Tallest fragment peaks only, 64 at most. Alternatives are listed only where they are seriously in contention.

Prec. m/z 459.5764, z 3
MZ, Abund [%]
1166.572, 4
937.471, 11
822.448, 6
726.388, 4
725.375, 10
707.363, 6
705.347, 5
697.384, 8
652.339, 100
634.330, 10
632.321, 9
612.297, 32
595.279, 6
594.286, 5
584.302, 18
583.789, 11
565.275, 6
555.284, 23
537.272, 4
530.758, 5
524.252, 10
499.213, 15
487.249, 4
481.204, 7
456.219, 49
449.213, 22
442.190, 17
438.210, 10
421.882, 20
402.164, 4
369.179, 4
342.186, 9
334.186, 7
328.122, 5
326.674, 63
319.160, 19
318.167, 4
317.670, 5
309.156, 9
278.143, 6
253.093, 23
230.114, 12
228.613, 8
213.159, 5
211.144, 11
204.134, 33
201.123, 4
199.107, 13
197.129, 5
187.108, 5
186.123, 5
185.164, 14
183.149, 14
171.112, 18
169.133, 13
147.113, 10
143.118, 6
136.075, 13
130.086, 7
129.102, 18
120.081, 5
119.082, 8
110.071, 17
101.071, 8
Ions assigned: 147.113: y1 +K | 204.134: y2 +G | 319.160: y3 +D | 456.219: y4 +H | 228.613: y4++ | 278.143: y5++ +V | 652.339: y6 +P | 326.674: y6++ | 937.471: y9 +DGL | 1166.572: y11 +TQ | 583.789: y11++ | 632.321: y12++ +P | 421.882: y12+++ | 211.144: b2 +LP | 555.284: b5 +TQD | 612.297: b6 +G | 725.375: b7 +L | 822.448: b8 +P | 129.102: y1-H2O | 130.086: y1-NH3 | 186.123: y2-H2O | 187.108: y2-NH3 | 438.210: y4-H2O | 634.330: y6-H2O | 317.670: y6-H2O++ | 318.167: y6-NH3++ | 537.272: b5-H2O | 594.286: b6-H2O | 595.279: b6-NH3 | 707.363: b7-H2O | 183.149: a2 | 584.302: a6 | 697.384: a7 | 143.118: internal GL-CO | 169.133: internal PV-CO | 171.112: internal GL | 197.129: internal PV | 199.107: internal PT | 230.114: internal TQ | 253.093: internal HD | 334.186: internal PVH | 402.164: internal TQDG | 442.190: internal PTQD | 449.213: internal PVHD | 499.213: internal PTQDG | 101.071: Imm-Q | 110.071: Imm-H
Best candidate: LPTQDGLPVHDGK (prob. 99%)
PTMs: none
Theoretical neutral mass: 1375.7096 Da
Mass error: -1.6 ppm
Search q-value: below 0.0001
Source protein: heme oxygenase (biliverdin-producing) (HMOX2, F1MTY9)
Species: Bos taurus
Measured neutral mass: 1375.707 Da
Residues the ladder does not order: T3-Q4

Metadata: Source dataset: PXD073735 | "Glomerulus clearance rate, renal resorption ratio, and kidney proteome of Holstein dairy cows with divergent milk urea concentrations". The sample was prepared from Bos taurus. The sample: strain: German Holstein; material: kidney cortex and medulla; medium: total mixed ration, 15% crude protein. Digestion enzyme: trypsin. Mass spectrometer: Q Exactive HF.